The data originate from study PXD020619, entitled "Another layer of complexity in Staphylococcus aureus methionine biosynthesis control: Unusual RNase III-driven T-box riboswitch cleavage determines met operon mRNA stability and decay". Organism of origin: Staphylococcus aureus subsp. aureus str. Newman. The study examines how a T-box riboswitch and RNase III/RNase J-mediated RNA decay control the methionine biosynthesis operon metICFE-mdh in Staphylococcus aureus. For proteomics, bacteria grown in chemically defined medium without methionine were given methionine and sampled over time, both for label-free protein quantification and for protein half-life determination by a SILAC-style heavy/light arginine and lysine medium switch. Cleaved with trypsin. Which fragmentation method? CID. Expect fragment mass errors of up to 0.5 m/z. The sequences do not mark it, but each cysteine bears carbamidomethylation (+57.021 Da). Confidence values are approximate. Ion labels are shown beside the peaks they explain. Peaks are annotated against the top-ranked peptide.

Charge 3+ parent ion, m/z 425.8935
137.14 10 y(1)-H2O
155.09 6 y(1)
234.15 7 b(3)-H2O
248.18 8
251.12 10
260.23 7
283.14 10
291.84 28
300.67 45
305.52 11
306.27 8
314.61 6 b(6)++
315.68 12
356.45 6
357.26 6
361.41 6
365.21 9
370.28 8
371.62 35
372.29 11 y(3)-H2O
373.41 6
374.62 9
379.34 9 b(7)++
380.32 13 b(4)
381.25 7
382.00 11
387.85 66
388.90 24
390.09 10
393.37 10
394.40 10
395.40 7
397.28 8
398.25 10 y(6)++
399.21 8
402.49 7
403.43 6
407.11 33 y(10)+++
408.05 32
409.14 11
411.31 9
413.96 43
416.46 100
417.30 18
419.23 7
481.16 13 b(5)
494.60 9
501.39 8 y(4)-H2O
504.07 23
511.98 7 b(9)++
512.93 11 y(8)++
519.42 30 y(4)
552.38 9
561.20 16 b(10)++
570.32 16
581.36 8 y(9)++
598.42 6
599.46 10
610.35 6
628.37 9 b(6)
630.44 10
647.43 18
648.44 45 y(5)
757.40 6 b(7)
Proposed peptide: GGHQTFEEK[Label:13C(6)15N(2)]VK[Label:13C(6)15N(2)] [firm, 99%]
Theoretical neutral mass: 1274.6590 Da
Explained intensity: 26%
Protein match: 5-methyltetrahydropteroyltriglutamate--homocysteine methyltransferase (metE, A6QE38)
Protein's organism: Staphylococcus aureus